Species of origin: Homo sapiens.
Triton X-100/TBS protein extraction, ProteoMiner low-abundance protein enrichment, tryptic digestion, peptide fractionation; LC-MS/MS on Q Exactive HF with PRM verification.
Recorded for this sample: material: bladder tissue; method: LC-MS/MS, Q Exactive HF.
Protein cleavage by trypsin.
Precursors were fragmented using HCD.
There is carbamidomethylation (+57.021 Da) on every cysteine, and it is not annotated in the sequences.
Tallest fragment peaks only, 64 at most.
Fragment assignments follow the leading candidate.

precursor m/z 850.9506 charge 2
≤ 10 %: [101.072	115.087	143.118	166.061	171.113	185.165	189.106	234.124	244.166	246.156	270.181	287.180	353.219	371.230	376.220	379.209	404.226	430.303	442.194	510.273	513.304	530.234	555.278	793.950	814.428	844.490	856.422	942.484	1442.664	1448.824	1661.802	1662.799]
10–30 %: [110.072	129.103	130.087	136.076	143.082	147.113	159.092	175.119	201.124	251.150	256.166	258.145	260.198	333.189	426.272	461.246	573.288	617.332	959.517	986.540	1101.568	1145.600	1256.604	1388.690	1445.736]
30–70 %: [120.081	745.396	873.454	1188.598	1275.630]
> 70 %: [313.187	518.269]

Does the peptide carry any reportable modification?
Yes. To be listed: carbamylation on the N-terminus.

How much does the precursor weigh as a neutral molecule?
The value is 1699.887 Da, the product of (m/z − 1.00728) and 2.

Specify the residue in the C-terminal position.
Arginine, R.

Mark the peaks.
y1 (175.119), y2 (246.156), y3 (333.189), y4 (404.226), y5 (461.246), y6 (518.269), y7 (617.332), y8 (745.396), y9 (873.454), y10 (986.540), y11 (1101.568), y12 (1188.598), y13 (1275.630), y15 (1445.736), b1 (143.082), b2 (256.166), b3 (313.187), b4 (426.272), b5 (513.304), y9-NH3 (856.422), a1 (115.087), int IG-CO (143.118), int IG (171.113), int LS (201.124), int GLS (258.145), int IGLS (371.230), imm. Q (101.072)

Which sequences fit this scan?
(+43.01)-VIGLSSDLQQVGGASAR [very high]